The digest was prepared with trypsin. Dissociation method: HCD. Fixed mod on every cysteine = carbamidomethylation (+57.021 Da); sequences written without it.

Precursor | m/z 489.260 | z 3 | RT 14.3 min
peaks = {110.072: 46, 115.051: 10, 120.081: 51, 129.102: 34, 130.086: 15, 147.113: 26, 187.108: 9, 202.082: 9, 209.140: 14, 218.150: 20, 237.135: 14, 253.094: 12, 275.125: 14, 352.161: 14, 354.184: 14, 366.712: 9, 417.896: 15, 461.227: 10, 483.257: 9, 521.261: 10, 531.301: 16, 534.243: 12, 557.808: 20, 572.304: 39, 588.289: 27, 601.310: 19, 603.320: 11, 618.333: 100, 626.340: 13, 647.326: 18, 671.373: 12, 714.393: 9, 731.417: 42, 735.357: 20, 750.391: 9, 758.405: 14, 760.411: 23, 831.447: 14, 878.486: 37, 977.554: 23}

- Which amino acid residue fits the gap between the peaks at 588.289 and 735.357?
  The residue mass of phenylalanine (F) is 147.068, which matches the gap of 147.068.

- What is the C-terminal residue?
  Lysine, i.e. K.

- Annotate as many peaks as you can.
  [(618.33, "y5"), (120.08, "F immonium"), (110.07, "H immonium"), (731.42, "y6"), (878.49, "y7"), (129.10, "y1-H2O"), (588.29, "b5"), (147.11, "y1"), (977.55, "y8"), (557.81, "y9++"), (735.36, "b6"), (601.31, "y5-NH3"), (531.30, "y4"), (417.90, "y10+++"), (130.09, "y1-NH3"), (237.14, "HV internal"), (275.13, "HH internal"), (209.14, "HV-CO internal"), (352.16, "b3"), (626.34, "y10++"), (253.09, "DH internal"), (603.32, "b10++"), (521.26, "HHVF internal"), (483.26, "p-H2O+++"), (714.39, "y6-NH3"), (187.11, "a2"), (202.08, "SN internal")]

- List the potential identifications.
  - VDHHVFISNRNK: 99%